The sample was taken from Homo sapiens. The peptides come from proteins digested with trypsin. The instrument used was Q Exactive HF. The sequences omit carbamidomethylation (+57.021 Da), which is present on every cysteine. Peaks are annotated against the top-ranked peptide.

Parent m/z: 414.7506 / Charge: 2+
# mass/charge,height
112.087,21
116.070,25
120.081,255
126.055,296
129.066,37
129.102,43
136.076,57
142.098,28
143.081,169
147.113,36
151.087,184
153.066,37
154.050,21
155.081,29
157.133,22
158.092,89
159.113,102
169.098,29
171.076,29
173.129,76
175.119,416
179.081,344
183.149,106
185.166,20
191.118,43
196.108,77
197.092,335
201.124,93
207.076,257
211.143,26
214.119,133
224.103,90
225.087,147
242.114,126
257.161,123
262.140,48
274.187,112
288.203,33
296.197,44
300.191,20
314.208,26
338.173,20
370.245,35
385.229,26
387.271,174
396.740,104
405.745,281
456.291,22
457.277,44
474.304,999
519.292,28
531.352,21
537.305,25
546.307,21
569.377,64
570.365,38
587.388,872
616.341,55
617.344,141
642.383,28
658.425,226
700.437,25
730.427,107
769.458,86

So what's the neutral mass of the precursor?
From (m/z − 1.00728) × 2 we get 827.487 Da.

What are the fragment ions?
Imm-R-17 112.087, a1 143.081, y1-17 158.092, b1 171.076, int(LS-28) 173.129, y1 175.119, int(LS) 201.124, a2 214.119, b2-18 224.103, b2-17 225.087, b2 242.114, y2-17 257.161, y2 274.187, int(LSL-18) 296.197, int(SLV) 300.191, int(LSL) 314.208, b3-17 338.173, y3-17 370.245, y3 387.271, p-18(2+) 405.745, y4-18 456.291, y4-17 457.277, y4 474.304, b5-18 537.305, y5-18 569.377, y5-17 570.365, y5 587.388, y6 658.425

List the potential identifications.
[Acetyl]-QALSLVR
Reliability: high
Competing matches: none

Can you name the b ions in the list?
b1 and b2.

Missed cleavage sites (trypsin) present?
Missed cleavages: none.

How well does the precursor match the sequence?
From the calculated m/z, 414.7505, an error of +0.2 ppm follows.